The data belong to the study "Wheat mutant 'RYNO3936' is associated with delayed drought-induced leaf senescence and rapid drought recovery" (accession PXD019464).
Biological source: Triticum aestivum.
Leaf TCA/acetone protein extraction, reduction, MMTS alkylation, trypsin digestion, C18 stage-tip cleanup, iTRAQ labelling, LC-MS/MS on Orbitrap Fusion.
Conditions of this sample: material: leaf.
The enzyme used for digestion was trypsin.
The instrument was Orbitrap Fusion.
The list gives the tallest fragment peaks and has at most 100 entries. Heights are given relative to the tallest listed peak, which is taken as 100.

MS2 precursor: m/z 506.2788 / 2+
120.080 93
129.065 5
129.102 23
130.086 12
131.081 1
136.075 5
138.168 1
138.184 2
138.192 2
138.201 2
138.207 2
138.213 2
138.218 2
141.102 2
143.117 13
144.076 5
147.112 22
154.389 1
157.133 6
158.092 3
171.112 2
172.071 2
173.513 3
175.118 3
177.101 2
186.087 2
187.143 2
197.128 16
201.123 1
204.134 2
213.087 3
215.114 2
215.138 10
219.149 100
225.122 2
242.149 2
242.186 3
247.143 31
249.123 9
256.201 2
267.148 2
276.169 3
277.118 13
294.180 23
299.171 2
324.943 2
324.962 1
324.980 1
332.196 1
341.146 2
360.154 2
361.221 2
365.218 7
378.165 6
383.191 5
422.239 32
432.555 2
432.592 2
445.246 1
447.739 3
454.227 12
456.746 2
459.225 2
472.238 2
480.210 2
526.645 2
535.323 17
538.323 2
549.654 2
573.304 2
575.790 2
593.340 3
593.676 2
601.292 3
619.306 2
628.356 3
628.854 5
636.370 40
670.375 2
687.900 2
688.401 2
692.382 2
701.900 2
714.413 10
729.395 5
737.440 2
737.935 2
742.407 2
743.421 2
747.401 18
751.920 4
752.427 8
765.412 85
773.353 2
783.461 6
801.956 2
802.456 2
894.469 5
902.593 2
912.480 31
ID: VFETIGAFK [high]
PTMs: none | Monoisotopic mass: 1010.5437 Da | Mass error: -0.6 ppm | Measured neutral mass: 1010.543 Da
Fragment matches: 147.112 -> y1 | 294.180 -> y2 | 365.218 -> y3 | 422.239 -> y4 | 535.323 -> y5 | 636.370 -> y6 | 765.412 -> y7 | 912.480 -> y8 | 456.746 -> y8^2 | 247.143 -> b2 | 129.102 -> y1-H2O | 130.086 -> y1-NH3 | 276.169 -> y2-H2O | 747.401 -> y7-H2O | 894.469 -> y8-H2O | 447.739 -> y8-H2O^2 | 459.225 -> b4-H2O | 219.149 -> a2 | 129.065 -> internal GA | 143.117 -> internal IG-CO | 171.112 -> internal IG | 187.143 -> internal TI-CO | 197.128 -> internal TI-H2O | 215.138 -> internal TI | 242.149 -> internal IGA | 249.123 -> internal FE-CO | 277.118 -> internal FE | 360.154 -> internal FET-H2O | 378.165 -> internal FET | 120.080 -> Imm-F